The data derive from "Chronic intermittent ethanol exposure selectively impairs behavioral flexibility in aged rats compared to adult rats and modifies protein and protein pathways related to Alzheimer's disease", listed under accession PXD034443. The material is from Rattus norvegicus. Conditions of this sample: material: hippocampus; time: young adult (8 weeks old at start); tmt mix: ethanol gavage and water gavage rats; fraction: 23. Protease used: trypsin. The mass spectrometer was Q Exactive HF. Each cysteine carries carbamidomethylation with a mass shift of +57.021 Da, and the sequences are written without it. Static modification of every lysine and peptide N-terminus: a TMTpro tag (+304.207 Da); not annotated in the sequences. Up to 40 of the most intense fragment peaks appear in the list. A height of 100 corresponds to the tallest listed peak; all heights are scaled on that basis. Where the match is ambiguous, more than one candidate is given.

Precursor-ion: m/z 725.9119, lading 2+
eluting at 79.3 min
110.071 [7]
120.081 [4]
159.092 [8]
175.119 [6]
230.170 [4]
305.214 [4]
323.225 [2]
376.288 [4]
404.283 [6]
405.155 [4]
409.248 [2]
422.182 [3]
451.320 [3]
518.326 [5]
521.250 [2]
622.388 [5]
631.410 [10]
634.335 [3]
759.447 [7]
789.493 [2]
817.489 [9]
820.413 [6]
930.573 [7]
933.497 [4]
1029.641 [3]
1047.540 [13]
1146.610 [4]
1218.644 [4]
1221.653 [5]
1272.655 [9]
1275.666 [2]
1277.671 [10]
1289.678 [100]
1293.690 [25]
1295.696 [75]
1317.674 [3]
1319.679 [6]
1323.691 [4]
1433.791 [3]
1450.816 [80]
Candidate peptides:
  VNLWLVCSR: 0.99
Modified residues: only the fixed ones; Elemental formula: C59[13C]7H108N16[15N]2O16S; Precursor mass error: +0.4 ppm; Cleavages seen: 7 of 8; Order not shown by the fragments: C7-S8
Fragment annotation: 159.09: W immonium | 175.12: y1 | 305.21: intact tag | 376.29: a1 | 404.28: b1 | 405.16: y3-17 | 422.18: y3 | 518.33: b2 | 521.25: y4 | 631.41: b3 | 634.34: y5 | 789.49: a4 | 817.49: b4 | 820.41: y6 | 930.57: b5 | 933.50: y7 | 1029.64: b6 | 1047.54: y8 | 1450.82: parent